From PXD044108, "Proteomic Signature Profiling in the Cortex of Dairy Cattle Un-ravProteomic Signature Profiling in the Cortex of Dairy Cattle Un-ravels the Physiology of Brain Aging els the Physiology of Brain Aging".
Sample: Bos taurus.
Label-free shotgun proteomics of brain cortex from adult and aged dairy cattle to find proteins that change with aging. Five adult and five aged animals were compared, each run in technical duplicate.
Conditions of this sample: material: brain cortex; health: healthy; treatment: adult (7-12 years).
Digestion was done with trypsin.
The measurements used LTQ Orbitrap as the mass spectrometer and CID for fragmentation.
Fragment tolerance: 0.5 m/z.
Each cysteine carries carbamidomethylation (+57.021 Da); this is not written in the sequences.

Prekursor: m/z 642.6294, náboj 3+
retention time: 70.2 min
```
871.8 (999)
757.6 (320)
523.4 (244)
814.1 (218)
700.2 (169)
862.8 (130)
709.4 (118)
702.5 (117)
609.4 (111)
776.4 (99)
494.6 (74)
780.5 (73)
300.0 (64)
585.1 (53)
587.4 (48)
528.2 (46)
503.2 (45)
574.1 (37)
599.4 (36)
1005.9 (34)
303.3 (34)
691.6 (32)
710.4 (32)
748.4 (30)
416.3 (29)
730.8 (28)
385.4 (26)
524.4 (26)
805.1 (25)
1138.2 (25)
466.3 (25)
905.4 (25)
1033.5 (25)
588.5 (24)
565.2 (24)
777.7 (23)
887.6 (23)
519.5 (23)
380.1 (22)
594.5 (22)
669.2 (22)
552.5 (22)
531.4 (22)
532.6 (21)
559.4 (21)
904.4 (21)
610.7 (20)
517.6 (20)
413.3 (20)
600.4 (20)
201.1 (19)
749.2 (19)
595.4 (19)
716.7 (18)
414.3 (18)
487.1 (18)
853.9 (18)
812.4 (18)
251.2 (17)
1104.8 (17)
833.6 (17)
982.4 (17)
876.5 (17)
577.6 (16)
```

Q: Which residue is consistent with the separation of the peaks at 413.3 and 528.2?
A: The step is 114.9; aspartate (D) has residue mass 115.0 and matches it.

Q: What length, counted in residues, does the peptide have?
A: A total of 17 residues.

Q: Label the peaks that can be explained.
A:
mz,ion
303.3,y2
413.3,b4
466.3,y3
519.5,y9++
523.4,y4
524.4,y4 isotope
528.2,b5
574.1,b10++
599.4,y10++
609.4,b11++
700.2,y12++
702.5,b13++
709.4,y6
710.4,y6 isotope
730.8,b14++
757.6,y13++
780.5,y7
814.1,y14++
862.8,y15-H2O++ or y15-NH3++
871.8,y15++

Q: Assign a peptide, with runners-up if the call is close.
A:
1. ALDLDSNCKEAADGYQR (high, 99%)

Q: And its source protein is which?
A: Stress-induced-phosphoprotein 1 (STIP1, Q3ZBZ8), residues 454 to 470.

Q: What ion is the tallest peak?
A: For m/z 871.8, the assignment is y15++: the last 15 residues (DLDSNCKEAADGYQR), charge 2+.